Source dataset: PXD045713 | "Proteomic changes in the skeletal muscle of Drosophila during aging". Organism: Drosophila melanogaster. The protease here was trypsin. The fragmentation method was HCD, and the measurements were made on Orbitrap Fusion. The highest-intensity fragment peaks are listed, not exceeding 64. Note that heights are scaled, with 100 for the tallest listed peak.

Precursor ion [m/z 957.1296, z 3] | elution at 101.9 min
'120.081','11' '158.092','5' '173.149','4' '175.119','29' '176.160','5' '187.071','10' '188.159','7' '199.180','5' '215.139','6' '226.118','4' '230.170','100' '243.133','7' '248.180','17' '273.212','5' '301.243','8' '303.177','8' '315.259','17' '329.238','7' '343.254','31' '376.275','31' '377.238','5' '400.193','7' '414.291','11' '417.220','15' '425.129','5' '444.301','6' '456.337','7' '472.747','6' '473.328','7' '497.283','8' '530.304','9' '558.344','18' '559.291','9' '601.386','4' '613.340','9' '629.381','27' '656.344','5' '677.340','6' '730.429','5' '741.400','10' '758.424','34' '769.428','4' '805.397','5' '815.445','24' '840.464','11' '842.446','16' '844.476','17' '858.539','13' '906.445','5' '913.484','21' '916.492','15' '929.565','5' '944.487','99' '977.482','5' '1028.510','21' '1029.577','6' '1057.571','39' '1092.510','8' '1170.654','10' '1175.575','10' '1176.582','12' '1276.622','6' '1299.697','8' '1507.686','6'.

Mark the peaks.
175.12,y1
303.18,y2
417.22,y3
530.30,y4
677.34,y5
805.40,y6
906.45,y7
977.48,y8
1092.51,y9
343.25,b1
444.30,b2
558.34,b3
629.38,b4
758.42,b5
815.45,b6
944.49,b7
1057.57,b8
1170.65,b9
1299.70,b10
158.09,y1-NH3
400.19,y3-NH3
613.34,y5-CH4SO
842.45,y7-CH4SO
913.48,y8-CH4SO
1028.51,y9-CH4SO
1175.58,y10-CH4SO
1276.62,y11-CH4SO
741.40,b5-NH3
315.26,a1
601.39,a4
730.43,a5
916.49,a7
1029.58,a8
187.07,internal-EG
215.14,internal-EL-CO
243.13,internal-EL
120.08,imm(F)
230.17,intact tag
1176.58,y10-CH4SO isotope

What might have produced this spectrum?
[+229.1629]-LTNAEGELLEDDTFDATQM[+15.9949]LNQR
Estimated probability: 99%
Next best: none close